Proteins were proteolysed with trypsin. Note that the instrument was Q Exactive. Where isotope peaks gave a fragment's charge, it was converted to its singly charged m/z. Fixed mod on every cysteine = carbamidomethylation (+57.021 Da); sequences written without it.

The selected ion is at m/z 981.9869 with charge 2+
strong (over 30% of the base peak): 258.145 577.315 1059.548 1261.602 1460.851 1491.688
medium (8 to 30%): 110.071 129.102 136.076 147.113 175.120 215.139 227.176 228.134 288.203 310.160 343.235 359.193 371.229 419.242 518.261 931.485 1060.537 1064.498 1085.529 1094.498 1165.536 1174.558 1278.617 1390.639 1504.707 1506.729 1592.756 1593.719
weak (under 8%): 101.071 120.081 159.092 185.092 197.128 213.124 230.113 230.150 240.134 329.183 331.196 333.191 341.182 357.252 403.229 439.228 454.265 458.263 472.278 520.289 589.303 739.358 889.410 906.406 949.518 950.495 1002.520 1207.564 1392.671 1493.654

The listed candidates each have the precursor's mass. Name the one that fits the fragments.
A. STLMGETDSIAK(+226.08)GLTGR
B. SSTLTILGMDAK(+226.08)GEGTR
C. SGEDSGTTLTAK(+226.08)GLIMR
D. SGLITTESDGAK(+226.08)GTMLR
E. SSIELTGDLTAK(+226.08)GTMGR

D

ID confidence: 90%
Matched peaks:
mz,ion
175.120,y(1)
288.203,y(2)
419.242,y(3)
520.289,y(4)
577.315,y(5)
931.485,y(6)
1002.520,y(7)
1059.548,y(8)
1174.558,y(9)
1261.602,y(10)
1390.639,y(11)
1491.688,y(12)
1592.756,y(13)
258.145,b(3)
371.229,b(4)
472.278,b(5)
240.134,b(3)-H2O
454.265,b(5)-H2O
230.150,a(3)
343.235,a(4)
197.128,int IT-H2O
215.139,int IT
227.176,int LI